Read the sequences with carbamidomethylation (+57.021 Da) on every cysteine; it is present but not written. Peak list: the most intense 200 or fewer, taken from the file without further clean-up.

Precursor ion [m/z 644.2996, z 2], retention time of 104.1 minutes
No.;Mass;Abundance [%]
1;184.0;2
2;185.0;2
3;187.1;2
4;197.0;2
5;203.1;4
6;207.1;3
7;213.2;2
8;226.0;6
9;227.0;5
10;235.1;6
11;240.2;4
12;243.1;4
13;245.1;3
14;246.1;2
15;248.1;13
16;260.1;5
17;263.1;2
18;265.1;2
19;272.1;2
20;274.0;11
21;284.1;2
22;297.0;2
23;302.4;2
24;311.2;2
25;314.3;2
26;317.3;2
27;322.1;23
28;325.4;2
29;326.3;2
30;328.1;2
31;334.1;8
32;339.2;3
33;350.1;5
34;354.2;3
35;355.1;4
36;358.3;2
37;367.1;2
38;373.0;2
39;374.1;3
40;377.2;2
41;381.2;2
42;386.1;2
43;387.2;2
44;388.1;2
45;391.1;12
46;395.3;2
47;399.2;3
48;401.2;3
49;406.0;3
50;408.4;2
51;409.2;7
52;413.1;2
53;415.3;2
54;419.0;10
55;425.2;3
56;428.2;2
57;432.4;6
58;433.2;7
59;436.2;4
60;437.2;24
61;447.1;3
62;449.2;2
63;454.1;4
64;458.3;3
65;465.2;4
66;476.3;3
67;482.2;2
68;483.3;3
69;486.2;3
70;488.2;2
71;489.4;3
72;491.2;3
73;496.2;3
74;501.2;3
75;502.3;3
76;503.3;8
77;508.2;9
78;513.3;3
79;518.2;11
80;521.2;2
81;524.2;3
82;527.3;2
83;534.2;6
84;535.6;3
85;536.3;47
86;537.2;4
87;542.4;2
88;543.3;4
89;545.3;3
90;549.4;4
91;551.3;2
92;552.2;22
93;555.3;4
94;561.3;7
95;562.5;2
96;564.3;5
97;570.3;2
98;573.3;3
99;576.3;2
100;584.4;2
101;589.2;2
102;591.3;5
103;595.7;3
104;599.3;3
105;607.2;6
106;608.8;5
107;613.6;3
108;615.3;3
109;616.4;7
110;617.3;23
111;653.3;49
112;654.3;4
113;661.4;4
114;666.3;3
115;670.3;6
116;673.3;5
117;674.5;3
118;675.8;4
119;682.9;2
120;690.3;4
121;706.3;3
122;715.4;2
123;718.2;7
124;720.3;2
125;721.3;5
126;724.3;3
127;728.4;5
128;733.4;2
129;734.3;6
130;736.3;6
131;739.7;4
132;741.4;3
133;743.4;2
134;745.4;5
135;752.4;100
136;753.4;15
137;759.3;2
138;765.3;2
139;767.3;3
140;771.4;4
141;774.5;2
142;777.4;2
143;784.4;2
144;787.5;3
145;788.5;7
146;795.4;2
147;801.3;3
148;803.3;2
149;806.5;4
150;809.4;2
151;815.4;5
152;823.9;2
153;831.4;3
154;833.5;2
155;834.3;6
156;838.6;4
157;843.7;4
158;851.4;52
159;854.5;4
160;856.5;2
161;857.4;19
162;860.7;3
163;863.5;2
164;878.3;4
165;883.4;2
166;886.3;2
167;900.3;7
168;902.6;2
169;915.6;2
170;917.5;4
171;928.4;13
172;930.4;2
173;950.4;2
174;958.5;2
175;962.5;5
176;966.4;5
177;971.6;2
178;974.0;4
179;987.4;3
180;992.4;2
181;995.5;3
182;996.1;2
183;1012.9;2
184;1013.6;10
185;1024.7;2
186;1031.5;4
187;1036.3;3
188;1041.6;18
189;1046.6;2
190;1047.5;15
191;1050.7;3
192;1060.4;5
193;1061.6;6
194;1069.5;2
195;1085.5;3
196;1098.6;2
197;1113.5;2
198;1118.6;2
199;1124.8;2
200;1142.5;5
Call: SDAYVVTDDFR
Certainty: 0.99
Modified residues: none
Formula: C56H82N14O21
Theoretical neutral mass: 1286.5779 Da
Error: +5.2 ppm
Matched intensity: 40%
Bond coverage: 8 of 10
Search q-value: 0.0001
Precursor neutral mass: 1286.585 Da
Order taken from the database: S1-D2
Annotation: 322.1 -> y_2, 552.2 -> y_4, 653.3 -> y_5, 752.4 -> y_6, 851.4 -> y_7, 203.1 -> b_2, 274.0 -> b_3, 536.3 -> b_5, 736.3 -> b_7, 966.4 -> b_9, 1113.5 -> b_10, 734.3 -> y_6-H2O, 419.0 -> b_4-H2O, 518.2 -> b_5-H2O, 617.3 -> b_6-H2O, 409.2 -> a_4, 437.2 -> b_4 or y_3, 508.2 -> y_8^2+ or a_5, 537.2 -> b_5 isotope, 654.3 -> y_5 isotope, 753.4 -> y_6 isotope

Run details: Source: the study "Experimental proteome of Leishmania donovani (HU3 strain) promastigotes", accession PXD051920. The sample was prepared from Leishmania donovani. Mid-log promastigotes lysed in SDS/urea buffer; S-Trap trypsin digestion or short-run SDS-PAGE in-gel digestion with trypsin or chymotrypsin; C18 desalting; nanoLC (180 min gradient, C18) on LTQ-Orbitrap Velos Pro, top-20 DDA with dynamic exclusion. The sample: strain: HU3; material: promastigote cells; time: mid-logarithmic growth phase; medium: RPMI with 10% fetal bovine serum and hemin. Digestion: trypsin. The data come from LTQ Orbitrap Velos. Fragment tolerance: 0.5 m/z.